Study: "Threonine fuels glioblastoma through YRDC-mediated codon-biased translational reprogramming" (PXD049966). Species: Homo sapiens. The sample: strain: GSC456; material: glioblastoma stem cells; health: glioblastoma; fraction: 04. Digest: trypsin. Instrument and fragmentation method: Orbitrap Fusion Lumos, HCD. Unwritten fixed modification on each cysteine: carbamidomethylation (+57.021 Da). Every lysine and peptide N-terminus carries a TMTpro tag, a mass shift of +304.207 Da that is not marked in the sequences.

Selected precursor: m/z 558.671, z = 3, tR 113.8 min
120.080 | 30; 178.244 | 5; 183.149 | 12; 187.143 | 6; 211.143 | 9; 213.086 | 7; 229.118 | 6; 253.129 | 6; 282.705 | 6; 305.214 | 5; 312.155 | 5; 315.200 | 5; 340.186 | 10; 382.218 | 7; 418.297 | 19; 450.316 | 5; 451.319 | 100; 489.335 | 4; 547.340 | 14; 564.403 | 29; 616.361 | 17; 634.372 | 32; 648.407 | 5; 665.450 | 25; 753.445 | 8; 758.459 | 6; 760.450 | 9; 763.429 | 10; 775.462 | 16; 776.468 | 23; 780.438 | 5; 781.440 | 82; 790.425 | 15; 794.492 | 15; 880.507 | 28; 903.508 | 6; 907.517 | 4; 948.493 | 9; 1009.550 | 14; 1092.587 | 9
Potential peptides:
- IESFVETLK, 0.99
Matched intensity: 71% | Measured neutral mass: 1672.991 Da
Peak assignments:
120.080 | 30 [immonium F]; 178.244 | 5 [unknown]; 183.149 | 12 [unknown]; 187.143 | 6 [unknown]; 211.143 | 9 [unknown]; 213.086 | 7 [unknown]; 229.118 | 6 [int(VE)]; 253.129 | 6 [unknown]; 282.705 | 6 [y2^2+]; 305.214 | 5 [tag ion]; 312.155 | 5 [unknown]; 315.200 | 5 [unknown]; 340.186 | 10 [unknown]; 382.218 | 7 [unknown]; 418.297 | 19 [b1]; 450.316 | 5 [unknown]; 451.319 | 100 [y1]; 489.335 | 4 [unknown]; 547.340 | 14 [b2]; 564.403 | 29 [y2]; 616.361 | 17 [b3-H2O]; 634.372 | 32 [b3]; 648.407 | 5 [unknown]; 665.450 | 25 [y3]; 753.445 | 8 [a4]; 758.459 | 6 [unknown]; 760.450 | 9 [unknown]; 763.429 | 10 [b4-H2O]; 775.462 | 16 [unknown]; 776.468 | 23 [unknown]; 780.438 | 5 [unknown]; 781.440 | 82 [b4]; 790.425 | 15 [unknown]; 794.492 | 15 [y4]; 880.507 | 28 [b5]; 903.508 | 6 [unknown]; 907.517 | 4 [unknown]; 948.493 | 9 [unknown]; 1009.550 | 14 [b6]; 1092.587 | 9 [b7-H2O]